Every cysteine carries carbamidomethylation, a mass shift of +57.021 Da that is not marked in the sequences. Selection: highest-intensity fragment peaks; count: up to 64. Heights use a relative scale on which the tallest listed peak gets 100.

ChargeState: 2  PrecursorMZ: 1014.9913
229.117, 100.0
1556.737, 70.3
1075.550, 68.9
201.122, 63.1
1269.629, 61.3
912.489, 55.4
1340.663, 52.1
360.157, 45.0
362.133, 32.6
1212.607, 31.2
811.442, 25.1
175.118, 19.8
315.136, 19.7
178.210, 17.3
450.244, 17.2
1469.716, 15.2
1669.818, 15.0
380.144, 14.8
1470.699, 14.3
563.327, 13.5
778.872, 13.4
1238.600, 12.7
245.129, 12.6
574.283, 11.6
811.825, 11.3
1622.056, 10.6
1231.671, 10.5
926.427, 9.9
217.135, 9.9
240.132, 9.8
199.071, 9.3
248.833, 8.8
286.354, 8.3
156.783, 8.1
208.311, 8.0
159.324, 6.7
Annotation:
- y1, 175.118
- a2, 201.122
- internal-LM-CO, 217.135
- b2, 229.117
- internal-LM, 245.129
- b3, 360.157
- y4, 450.244
- y5, 563.327
- y14++, 778.872
- y7, 811.442
- y8, 912.489
- y9, 1075.550
- y10, 1212.607
- y11, 1269.629
- y12, 1340.663
- y13, 1469.716
- y14, 1556.737
- y15, 1669.818
Best hit: DLMISEAGHYTTFLGFAR
Estimated confidence: 99%
Molecular formula: C92H137N23O27S
Precursor mass error: -4.7 ppm
Intensity explained: 75%
Bonds covered: 13 of 17
Taxon: Flavobacterium johnsoniae
Measured neutral mass: 2027.968 Da

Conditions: Species: Flavobacterium johnsoniae UW101. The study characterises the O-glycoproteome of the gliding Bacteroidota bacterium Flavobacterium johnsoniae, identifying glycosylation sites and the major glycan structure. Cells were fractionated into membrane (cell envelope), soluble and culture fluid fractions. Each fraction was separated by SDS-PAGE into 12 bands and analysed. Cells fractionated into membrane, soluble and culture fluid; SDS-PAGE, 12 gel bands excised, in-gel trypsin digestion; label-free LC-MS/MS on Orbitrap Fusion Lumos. Conditions of this sample: strain: UW101; material: soluble fraction; extract: SDS-PAGE gel bands, trypsin digest. Protein cleavage by trypsin. Note that the instrument was Orbitrap Fusion Lumos.